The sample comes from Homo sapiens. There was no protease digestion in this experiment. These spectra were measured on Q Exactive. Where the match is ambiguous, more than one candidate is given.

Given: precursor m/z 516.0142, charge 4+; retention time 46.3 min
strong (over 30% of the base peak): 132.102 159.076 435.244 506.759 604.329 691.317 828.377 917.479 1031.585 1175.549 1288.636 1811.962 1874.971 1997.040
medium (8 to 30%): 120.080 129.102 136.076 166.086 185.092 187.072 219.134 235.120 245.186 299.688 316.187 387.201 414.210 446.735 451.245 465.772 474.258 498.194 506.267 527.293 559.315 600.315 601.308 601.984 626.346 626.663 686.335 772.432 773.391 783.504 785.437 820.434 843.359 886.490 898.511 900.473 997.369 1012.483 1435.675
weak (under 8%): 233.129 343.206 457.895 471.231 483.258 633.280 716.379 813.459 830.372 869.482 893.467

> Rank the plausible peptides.
DAARLVM[+15.9949]LYALHYERHS (secure, 99%)

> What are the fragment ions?
y5	691.317
y6	828.377
y7(2+)	471.231
y8	1012.483
y8(2+)	506.759
y9	1175.549
y10	1288.636
y11	1435.675
y14(3+)	601.984
y15	1874.971
b2	187.072
b4	414.210
b5	527.293
b7	773.391
b7(2+)	387.201
b8	886.490
y14-18(2+)	893.467
a2	159.076
imm(Y)	136.076

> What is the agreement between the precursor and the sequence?
Against the calculated m/z of 516.0138, the error is +0.7 ppm.

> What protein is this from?
Vacuolar protein sorting-associated protein 45 (VPS45, Q9NRW7), residues 383 to 399.